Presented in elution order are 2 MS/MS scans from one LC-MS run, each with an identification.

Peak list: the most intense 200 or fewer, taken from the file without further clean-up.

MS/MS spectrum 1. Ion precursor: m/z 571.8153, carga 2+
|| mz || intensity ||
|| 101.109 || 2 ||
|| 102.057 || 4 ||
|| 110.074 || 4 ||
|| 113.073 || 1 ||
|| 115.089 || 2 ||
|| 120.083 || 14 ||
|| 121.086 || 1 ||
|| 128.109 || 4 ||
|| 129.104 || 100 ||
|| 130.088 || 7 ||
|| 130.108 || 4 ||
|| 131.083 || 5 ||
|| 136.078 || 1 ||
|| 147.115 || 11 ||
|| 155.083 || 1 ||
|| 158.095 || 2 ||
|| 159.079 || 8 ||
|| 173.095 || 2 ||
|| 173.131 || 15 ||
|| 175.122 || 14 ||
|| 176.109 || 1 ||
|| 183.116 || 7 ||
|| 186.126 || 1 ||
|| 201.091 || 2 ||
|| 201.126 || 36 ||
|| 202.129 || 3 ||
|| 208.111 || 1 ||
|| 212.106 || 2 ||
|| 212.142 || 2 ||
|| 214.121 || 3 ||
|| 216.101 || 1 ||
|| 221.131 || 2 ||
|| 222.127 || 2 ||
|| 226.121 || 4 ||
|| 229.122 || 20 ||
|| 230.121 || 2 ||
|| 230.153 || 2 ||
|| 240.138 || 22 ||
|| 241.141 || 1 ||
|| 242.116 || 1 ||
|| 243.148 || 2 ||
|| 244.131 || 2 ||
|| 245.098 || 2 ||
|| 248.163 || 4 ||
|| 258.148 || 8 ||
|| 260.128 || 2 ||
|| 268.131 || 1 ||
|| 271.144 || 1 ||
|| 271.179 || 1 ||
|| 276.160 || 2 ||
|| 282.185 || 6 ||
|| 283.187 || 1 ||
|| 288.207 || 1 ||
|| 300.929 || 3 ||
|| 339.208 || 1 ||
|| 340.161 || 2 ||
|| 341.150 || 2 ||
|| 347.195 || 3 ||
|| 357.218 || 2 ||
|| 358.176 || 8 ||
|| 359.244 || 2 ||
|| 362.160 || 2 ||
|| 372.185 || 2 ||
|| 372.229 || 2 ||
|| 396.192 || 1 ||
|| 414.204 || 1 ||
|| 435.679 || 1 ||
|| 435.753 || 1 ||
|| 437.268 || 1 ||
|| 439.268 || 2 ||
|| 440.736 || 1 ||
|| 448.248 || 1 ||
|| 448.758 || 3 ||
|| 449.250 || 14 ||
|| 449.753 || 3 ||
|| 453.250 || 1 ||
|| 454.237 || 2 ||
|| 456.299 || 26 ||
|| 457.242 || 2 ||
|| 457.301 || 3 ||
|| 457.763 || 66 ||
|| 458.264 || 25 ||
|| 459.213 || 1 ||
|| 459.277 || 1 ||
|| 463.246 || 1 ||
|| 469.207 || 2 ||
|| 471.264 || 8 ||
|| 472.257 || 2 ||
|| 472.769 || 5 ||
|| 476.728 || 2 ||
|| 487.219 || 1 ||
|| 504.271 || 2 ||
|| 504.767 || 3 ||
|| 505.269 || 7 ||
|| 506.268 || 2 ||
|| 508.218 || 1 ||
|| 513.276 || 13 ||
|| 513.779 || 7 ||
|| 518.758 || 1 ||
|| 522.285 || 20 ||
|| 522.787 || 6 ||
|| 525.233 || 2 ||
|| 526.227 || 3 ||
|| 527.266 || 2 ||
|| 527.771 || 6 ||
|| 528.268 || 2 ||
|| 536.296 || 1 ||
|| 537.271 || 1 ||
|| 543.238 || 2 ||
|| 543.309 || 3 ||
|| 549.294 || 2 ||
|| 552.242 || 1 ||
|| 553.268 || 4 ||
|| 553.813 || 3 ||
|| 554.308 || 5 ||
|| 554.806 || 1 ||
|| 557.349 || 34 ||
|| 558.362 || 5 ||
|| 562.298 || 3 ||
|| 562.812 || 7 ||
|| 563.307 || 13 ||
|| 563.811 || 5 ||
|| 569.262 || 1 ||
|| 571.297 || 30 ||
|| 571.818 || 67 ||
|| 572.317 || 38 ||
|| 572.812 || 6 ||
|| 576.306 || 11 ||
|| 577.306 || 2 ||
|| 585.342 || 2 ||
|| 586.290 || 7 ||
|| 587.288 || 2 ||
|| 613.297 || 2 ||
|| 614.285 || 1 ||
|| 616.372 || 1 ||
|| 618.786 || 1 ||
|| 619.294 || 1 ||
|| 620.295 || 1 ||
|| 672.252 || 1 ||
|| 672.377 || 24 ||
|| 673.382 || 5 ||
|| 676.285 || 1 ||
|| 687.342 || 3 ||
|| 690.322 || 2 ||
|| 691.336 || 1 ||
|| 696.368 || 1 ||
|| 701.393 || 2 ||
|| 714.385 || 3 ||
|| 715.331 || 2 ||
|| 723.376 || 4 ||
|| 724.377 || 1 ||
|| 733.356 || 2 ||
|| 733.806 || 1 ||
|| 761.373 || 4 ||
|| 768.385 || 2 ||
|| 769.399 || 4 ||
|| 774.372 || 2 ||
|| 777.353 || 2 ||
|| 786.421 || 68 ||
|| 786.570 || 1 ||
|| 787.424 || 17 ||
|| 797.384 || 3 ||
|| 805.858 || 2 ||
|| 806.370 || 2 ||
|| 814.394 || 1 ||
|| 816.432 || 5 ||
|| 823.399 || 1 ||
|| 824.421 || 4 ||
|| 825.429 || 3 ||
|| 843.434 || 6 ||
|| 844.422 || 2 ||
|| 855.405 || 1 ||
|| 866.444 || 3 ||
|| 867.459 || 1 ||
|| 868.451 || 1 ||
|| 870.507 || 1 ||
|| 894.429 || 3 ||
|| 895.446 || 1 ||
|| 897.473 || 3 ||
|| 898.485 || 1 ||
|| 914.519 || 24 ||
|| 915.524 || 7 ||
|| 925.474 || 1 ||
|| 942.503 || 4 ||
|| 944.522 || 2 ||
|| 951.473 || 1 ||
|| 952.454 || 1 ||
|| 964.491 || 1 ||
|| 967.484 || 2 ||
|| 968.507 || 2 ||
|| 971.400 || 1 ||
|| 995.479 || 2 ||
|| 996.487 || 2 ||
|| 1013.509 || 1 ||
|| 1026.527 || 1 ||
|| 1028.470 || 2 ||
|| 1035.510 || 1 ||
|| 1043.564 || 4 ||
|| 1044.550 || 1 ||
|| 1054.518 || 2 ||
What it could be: {"TVVEVHETTK": 0.90}
Mods: none; Bonds covered: 5 of 9; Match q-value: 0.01; Source protein: Type VII secretion system accessory factor EsaA (esaA, A0A7Z8G592); Neutral mass: 1141.616 Da; Order not fixed by the main ion series: T1-V2, V5-T8
Assignments:
- Imm-K, 101.109
- Imm-E, 102.057
- Imm-H, 110.074
- y1-H2O, 129.104
- y1-NH3, 130.088
- y1-H2O isotope, 130.108
- y1, 147.115
- a2, 173.131
- b2-H2O, 183.116
- b2, 201.126
- b2 isotope, 202.129
- y2-H2O, 230.153
- y2, 248.163
- b3-H2O, 282.185
- b3-H2O isotope, 283.187
- y8-NH3^2, 463.246
- prec-H2O^2, 562.812
- prec-NH3^2, 563.307
- prec-NH3^2 isotope, 563.811
- prec^2, 571.818
- prec^2 isotope, 572.317
- y6, 714.385
- y7, 843.434
- y8-NH3, 925.474
- y8, 942.503
Apparently also in the isolation window: TGTTDHAGM[+15.9949]TFAGTAEK, 3+, precursor 571.27. Ions: b2 159.079, b3 260.128, y2 276.160, y3 347.195, y4 448.248, y5 505.269, y6 576.306, y7 723.376, y8 824.421

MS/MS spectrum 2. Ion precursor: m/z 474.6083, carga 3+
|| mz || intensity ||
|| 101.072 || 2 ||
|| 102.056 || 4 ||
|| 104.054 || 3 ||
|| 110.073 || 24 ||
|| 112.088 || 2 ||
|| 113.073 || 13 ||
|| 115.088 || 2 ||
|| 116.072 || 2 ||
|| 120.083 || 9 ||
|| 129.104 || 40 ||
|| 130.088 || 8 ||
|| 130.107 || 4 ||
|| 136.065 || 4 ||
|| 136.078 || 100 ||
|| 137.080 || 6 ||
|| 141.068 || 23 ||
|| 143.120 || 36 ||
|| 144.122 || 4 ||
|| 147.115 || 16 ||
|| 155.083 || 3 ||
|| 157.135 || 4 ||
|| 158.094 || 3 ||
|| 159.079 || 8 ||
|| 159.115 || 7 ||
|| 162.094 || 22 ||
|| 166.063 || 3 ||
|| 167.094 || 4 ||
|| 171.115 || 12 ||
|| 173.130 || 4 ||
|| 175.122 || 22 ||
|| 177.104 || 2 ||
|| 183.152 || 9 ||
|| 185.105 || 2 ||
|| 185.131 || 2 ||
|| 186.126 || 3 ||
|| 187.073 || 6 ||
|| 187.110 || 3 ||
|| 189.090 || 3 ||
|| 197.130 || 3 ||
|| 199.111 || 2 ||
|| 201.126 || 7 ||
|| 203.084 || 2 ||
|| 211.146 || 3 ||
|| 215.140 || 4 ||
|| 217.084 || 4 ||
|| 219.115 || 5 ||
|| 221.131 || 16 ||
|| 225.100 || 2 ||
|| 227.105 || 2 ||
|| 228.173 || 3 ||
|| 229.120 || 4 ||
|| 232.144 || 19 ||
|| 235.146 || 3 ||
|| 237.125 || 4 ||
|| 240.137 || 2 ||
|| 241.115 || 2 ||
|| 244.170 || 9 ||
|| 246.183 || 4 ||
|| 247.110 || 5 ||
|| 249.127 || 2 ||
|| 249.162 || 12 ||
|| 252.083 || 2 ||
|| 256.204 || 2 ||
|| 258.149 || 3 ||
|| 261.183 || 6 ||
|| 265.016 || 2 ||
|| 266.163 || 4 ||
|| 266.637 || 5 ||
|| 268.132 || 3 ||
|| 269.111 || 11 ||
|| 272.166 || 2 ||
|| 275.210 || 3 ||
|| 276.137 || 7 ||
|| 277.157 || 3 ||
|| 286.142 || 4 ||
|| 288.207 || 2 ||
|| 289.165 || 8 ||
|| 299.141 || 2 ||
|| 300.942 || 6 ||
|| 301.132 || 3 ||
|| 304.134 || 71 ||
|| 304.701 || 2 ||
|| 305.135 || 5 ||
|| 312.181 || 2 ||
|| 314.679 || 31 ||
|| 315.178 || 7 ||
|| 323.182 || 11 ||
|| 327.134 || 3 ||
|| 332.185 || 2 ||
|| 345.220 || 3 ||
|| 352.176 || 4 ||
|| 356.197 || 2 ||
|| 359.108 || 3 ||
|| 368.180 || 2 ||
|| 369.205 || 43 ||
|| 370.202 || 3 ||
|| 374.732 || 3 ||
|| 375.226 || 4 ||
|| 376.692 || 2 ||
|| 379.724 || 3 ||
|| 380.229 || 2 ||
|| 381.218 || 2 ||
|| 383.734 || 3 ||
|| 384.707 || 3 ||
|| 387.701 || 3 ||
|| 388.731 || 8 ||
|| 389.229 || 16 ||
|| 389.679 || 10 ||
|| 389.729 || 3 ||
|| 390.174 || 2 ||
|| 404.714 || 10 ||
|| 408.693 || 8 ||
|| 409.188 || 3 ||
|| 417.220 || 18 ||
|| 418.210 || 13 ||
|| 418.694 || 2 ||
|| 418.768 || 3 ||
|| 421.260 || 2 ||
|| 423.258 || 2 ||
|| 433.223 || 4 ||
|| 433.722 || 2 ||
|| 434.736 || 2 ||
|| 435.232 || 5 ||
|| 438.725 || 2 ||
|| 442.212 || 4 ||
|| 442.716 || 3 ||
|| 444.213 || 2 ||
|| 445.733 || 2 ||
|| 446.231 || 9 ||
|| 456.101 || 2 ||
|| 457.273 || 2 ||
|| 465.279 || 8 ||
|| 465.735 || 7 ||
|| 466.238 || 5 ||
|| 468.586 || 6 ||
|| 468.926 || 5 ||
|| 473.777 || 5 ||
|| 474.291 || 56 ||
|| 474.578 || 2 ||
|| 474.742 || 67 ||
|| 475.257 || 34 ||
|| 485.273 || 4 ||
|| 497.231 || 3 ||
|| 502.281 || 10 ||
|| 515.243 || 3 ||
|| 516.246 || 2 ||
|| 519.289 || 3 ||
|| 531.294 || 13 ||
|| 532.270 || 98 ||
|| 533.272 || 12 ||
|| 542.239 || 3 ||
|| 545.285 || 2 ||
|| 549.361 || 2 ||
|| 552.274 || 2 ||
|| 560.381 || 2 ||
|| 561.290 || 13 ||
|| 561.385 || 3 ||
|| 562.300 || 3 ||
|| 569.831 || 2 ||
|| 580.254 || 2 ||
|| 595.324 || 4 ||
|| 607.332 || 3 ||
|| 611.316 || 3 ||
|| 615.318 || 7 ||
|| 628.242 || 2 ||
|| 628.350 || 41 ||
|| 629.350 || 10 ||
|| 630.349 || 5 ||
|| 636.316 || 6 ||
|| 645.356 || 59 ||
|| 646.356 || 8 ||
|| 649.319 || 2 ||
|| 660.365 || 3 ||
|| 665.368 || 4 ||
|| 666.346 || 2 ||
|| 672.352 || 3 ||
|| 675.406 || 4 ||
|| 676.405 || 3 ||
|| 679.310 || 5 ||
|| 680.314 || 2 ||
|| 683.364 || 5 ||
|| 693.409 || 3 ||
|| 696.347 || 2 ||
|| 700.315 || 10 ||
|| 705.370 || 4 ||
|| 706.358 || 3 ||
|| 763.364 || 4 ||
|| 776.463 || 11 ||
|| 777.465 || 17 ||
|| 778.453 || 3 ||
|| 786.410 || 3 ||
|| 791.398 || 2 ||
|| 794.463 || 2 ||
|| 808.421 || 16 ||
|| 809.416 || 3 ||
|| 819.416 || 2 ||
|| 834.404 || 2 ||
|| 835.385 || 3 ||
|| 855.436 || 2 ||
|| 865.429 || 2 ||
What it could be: {"HKVALSGTPIENR": 0.90}
Mods: none; Bonds covered: 9 of 12; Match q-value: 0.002; Neutral mass: 1420.803 Da; Order not fixed by the main ion series: H1-K2, V3-L5
Assignments:
- Imm-E, 102.056
- Imm-H, 110.073
- Imm-R-NH3, 112.088
- y1-NH3, 158.094
- y1, 175.122
- b2, 266.163
- y2, 289.165
- y5^2, 314.679
- y5^2 isotope, 315.178
- y6-H2O^2, 356.197
- y7-H2O^2, 384.707
- b8-H2O^2, 388.731
- y3, 418.210
- y4, 531.294
- b5, 549.361
- y5-NH3, 611.316
- y5, 628.350
- y5 isotope, 629.350
- y5 2nd isotope, 630.349
- b7-H2O, 675.406
- b7, 693.409
- y7, 786.410
- b8, 794.463
- y8-H2O, 855.436

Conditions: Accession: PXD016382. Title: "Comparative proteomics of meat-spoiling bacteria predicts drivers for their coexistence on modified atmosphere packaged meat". Peptides were produced with trypsin as the protease. Run on Q Exactive HF-X, fragmented with HCD.